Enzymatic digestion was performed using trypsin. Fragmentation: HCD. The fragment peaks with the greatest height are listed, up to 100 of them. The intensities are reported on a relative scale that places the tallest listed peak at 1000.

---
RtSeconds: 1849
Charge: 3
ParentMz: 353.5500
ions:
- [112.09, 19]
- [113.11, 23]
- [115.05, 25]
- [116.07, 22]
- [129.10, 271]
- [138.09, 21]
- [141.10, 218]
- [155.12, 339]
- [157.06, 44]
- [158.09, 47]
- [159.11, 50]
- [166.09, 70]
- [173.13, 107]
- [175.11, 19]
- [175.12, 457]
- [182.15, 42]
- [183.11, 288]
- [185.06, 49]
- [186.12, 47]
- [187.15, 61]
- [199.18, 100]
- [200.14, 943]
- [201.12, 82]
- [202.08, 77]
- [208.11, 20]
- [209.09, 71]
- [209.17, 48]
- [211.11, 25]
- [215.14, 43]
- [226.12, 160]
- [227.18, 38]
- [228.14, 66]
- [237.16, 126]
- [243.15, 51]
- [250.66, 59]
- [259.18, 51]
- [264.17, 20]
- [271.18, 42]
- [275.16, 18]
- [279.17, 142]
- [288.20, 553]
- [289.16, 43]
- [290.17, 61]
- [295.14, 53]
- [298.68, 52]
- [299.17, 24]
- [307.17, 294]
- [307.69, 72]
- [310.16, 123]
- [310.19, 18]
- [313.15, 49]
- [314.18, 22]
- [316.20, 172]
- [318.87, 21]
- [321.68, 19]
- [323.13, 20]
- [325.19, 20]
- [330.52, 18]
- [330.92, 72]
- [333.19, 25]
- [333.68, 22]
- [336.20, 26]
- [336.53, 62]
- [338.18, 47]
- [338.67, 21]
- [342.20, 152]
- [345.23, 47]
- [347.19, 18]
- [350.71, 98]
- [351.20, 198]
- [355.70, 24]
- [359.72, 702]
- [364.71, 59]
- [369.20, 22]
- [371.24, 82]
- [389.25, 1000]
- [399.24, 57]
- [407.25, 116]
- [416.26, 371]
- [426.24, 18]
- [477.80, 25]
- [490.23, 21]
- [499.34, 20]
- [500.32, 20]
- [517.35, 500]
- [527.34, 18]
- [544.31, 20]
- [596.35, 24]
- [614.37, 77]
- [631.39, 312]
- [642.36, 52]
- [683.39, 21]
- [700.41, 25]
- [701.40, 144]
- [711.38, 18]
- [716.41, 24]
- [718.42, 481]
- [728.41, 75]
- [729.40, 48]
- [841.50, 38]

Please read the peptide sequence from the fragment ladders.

The precursor appears at m/z 353.5500 with charge 3+; its neutral mass is 1057.628 Da.

y ladder (C-terminus first), start = water + proton (19.018):
y1 175.12: +156.10 = R
y2 288.20: +113.08 = L/I
y3 389.25: +101.05 = T
y4 517.35: +128.10 = K
y5 631.39: +114.04 = N
y6 718.42: +87.03 = S
Last y ion to MH+: 340.22 = a stretch of undetermined residues

The steps fix (340.22 Da)SNKTLR, where a mass stands for residues that they leave open. L is written for L/I.

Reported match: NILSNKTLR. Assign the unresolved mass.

Gap 340.22 -> NIL (340.211)
Total: 1057.624 Da calculated, 1057.628 Da from the precursor.

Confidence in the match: very high, 99%
Ion assignments:
175.12 → y1
288.20 → y2
389.25 → y3
517.35 → y4
259.18 → y4^2+
631.39 → y5
316.20 → y5^2+
718.42 → y6
359.72 → y6^2+
416.26 → y7^2+
228.14 → b2
158.09 → y1-NH3
271.18 → y2-NH3
371.24 → y3-H2O
186.12 → y3-H2O^2+
499.34 → y4-H2O
500.32 → y4-NH3
250.66 → y4-NH3^2+
614.37 → y5-NH3
307.69 → y5-NH3^2+
700.41 → y6-H2O
701.40 → y6-NH3
350.71 → y6-H2O^2+
351.20 → y6-NH3^2+
407.25 → y7-H2O^2+
211.11 → b2-NH3
200.14 → a2
173.13 → internal-LS-CO
183.11 → internal-LS-H2O
187.15 → internal-TL-CO
199.18 → internal-IL-CO
201.12 → internal-LS
202.08 → internal-SN
215.14 → internal-TL
227.18 → internal-IL
243.15 → internal-NK
112.09 → Imm-R-NH3